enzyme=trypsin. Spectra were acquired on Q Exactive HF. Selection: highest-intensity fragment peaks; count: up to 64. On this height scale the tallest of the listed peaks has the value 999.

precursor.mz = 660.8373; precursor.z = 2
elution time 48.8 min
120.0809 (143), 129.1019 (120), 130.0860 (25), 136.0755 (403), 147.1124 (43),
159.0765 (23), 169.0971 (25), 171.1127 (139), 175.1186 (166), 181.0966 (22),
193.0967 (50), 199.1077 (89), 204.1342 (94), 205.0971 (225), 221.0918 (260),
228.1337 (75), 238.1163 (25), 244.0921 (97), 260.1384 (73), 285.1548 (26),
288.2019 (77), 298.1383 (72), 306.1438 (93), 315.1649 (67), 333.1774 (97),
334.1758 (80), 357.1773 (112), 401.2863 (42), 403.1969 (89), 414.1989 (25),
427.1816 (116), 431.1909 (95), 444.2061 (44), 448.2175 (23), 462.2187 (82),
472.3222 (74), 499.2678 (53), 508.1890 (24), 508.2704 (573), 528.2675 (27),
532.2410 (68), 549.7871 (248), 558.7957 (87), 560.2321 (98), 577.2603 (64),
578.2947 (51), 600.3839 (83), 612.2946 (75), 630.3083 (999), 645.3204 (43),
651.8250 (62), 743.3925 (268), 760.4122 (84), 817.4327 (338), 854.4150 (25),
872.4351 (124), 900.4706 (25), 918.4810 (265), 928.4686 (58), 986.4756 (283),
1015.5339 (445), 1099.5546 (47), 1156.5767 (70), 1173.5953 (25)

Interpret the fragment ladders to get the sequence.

Given a precursor m/z of 660.8373 and a charge of 2+, the neutral mass equals 1319.660 Da.

y series (read from the C-terminus; start 19.018, water plus a proton):
y1 175.1186: +156.1008 = R
y2 288.2019: +113.0833 = L/I
y3 401.2863: +113.0844 = L/I
y4 472.3222: +71.0359 = A
y5 600.3839: +128.0617 = Q
y6 760.4122: +160.0283 = C(+57.02)
y7 817.4327: +57.0205 = G
y8 918.4810: +101.0483 = T
y9 1015.5339: +97.0529 = P
y11 1173.5953: +158.0614 = possibly A + S, or G + T (order not shown)
Gap from the last y ion to MH+: 147.07 = F

b series | from N-terminus | start H+ (1.007):
b2 205.0971: +204.0898 = possibly F + G (order not shown)
b3 306.1438: +101.0467 = T
b4 403.1969: +97.0531 = P

Across the two ladders, b 205.0971 to the complement of y 1173.5953: 57.02 = G

We match the spectrum to FGTPTGC(cam)QALIR, calculated mass 1319.666 Da. Note that the steps do not separate L from I.

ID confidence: 0.99
Peak annotations:
m/z 175.1186: y1
m/z 288.2019: y2
m/z 401.2863: y3
m/z 472.3222: y4
m/z 600.3839: y5
m/z 760.4122: y6
m/z 817.4327: y7
m/z 918.4810: y8
m/z 1015.5339: y9
m/z 508.2704: y9++
m/z 558.7957: y10++
m/z 1173.5953: y11
m/z 205.0971: b2
m/z 306.1438: b3
m/z 403.1969: b4
m/z 743.3925: y6-NH3
m/z 900.4706: y8-H2O
m/z 499.2678: y9-H2O++
m/z 1099.5546: y10-NH3
m/z 549.7871: y10-H2O++
m/z 1156.5767: y11-NH3
m/z 578.2947: y11-H2O++
m/z 159.0765: int(GT)
m/z 171.1127: int(TP-CO)
m/z 181.0966: int(TP-H2O)
m/z 199.1077: int(TP)
m/z 357.1773: int(GTPT)
m/z 120.0809: imm(F)
Further peaks fit a co-eluting peptide: YGLNELPAEEGK [z=2] - y1 147.1124, y2 204.1342, b2 221.0918, y3 333.1774, b3 334.1758, b4 448.2175, y4 462.2187, b5 577.2603, y6 630.3083, y8 872.4351, y9 986.4756